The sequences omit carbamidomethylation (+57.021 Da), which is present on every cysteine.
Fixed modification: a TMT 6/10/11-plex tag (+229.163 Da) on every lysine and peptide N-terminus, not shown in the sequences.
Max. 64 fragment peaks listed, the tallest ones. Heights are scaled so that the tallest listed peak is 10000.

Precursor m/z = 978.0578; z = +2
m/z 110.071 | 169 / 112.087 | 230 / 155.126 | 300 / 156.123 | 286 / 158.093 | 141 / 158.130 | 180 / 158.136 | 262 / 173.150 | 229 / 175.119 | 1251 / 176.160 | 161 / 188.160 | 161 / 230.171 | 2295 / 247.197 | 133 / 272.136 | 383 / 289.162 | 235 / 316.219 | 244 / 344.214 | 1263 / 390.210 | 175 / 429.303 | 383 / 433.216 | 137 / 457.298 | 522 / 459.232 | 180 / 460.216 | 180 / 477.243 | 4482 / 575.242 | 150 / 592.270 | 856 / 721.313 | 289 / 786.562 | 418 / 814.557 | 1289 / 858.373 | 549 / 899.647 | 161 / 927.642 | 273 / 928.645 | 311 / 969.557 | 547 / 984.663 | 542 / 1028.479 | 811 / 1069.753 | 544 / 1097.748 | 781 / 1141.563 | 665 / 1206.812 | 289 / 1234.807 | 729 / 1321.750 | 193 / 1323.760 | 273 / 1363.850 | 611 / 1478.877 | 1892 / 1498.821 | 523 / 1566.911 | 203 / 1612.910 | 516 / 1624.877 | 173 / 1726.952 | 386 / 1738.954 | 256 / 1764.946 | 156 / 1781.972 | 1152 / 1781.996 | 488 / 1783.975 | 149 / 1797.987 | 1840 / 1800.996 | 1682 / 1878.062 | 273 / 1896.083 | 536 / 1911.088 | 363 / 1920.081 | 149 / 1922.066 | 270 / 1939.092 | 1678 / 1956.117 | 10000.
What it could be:
- NLKLGIHEDSTNR (confidence 99%)
Modifications: only the fixed ones
Molecular formula: C78[13C]8H145N23[15N]2O26
Mass error: +0.4 ppm
Matched intensity: 51%
Backbone bonds with an ion: 12 of 12
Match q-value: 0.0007
From protein: Heat shock protein HSP 90-beta (HSP90AB1, P08238)
Protein's organism: Homo sapiens
Explained peaks: {"y1 +R": 175.119, "y2 +N": 289.162, "y3 +T": 390.210, "y4 +S": 477.243, "y5 +D": 592.270, "y6 +E": 721.313, "y7 +H": 858.373, "y9 +GI": 1028.479, "y10 +L": 1141.563, "y11 +K": 1498.821, "b1 +N": 344.214, "b2 +L": 457.298, "b3 +K": 814.557, "b4 +L": 927.642, "b5 +G": 984.663, "b6 +I": 1097.748, "b7 +H": 1234.807, "b8 +E": 1363.850, "b9 +D": 1478.877, "y1-17": 158.093, "y2-17": 272.136, "y4-18": 459.232, "y4-17": 460.216, "y5-17": 575.242, "a1": 316.219, "a2": 429.303, "a3": 786.562, "a4": 899.647, "a6": 1069.753, "a7": 1206.812, "imm(H)": 110.071, "imm(R-17)": 112.087, "cleaved tag": 230.171, "b4+i": 928.645}

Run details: Source species: Homo sapiens. The sample: strain: iPSC line with NKX2-1 GFP and SFTPC tdTomato reporters; material: iPSC-derived alveolar epithelial type 2 cells; genotype: doxycycline-inducible KRAS G12D in AAVS1; extract: whole proteome; tmt mix: doxycycline vs vehicle. Proteins were subjected to digestion with trypsin. The mass spectrometer was Q Exactive HF-X. These are deconvoluted peaks, so an ion of higher charge, the precursor included, can appear at its 1+ m/z.